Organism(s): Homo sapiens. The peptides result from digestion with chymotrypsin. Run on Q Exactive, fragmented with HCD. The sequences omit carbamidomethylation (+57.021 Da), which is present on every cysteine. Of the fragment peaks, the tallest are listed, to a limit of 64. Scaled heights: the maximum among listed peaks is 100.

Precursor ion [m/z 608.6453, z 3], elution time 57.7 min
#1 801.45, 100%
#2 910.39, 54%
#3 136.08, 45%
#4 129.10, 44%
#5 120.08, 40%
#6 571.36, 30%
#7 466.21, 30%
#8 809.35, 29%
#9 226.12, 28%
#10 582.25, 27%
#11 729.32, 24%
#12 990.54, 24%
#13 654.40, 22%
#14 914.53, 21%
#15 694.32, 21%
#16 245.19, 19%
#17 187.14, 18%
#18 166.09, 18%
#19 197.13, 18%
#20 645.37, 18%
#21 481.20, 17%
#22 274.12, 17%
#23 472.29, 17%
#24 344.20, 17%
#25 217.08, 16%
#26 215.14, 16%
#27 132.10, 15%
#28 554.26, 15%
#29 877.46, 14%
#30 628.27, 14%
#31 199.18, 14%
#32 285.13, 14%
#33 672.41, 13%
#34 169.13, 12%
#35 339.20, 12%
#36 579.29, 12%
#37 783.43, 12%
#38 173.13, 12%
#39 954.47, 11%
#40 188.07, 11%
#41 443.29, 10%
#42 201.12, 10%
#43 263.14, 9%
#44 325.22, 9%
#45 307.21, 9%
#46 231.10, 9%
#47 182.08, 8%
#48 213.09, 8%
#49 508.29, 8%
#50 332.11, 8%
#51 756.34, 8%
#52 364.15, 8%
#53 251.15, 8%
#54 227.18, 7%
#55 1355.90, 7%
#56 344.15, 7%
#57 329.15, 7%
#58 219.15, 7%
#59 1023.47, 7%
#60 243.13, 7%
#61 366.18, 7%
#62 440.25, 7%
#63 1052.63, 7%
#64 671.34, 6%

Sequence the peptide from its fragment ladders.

Precursor neutral mass is 1822.914 Da (m/z 608.6453, charge state 3+).

y series (read from the C-terminus; start 19.018, water plus a proton):
y1 182.08: +163.06 = Y
y2 329.15: +147.07 = F
y3 466.21: +137.06 = H
y4 579.29: +113.08 = L/I
y5 694.32: +115.03 = D
y6 809.35: +115.03 = D
y7 910.39: +101.04 = T
y8 1023.47: +113.08 = L/I
MH+ - last y ion: 800.45 = residues not identified by this step

b ladder as read from the N-terminus, with a proton (1.007) as the base:
b 325.22: +324.21 = residues not identified by this step
b 472.29: +147.07 = F
b 571.36: +99.07 = V
b 672.41: +101.05 = T
b 801.45: +129.04 = E
b 914.53: +113.08 = L/I

The steps fix <324.21>FVTELTDDLHFY, where a mass stands for residues that they leave open. Any L could be I.

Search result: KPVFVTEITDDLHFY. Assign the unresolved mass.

- KPV: calculated 324.216, observed 324.21
The peptide's calculated mass is 1822.914 Da.

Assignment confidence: 99%
What each peak is: 801.45 (b7), 910.39 (y7), 136.08 (immonium Y), 120.08 (immonium F), 571.36 (b5), 466.21 (y3), 809.35 (y6), 654.40 (b6-H2O), 914.53 (b8), 694.32 (y5), 187.14 (internal IT-CO), 197.13 (internal PV), 481.20 (internal DDLH), 472.29 (b4), 344.20 (internal PVF), 217.08 (internal TD), 215.14 (internal IT), 285.13 (internal HF), 672.41 (b6), 169.13 (internal PV-CO), 579.29 (y4), 783.43 (b7-H2O), 173.13 (internal VT-CO), 201.12 (internal VT), 325.22 (b3), 307.21 (b3-H2O), 231.10 (internal TE), 182.08 (y1), 213.09 (internal TE-H2O), 508.29 (b9 2+), 332.11 (internal TDD), 251.15 (internal LH), 344.15 (internal DDL), 329.15 (y2), 1023.47 (y8), 243.13 (internal EI), 366.18 (internal DLH)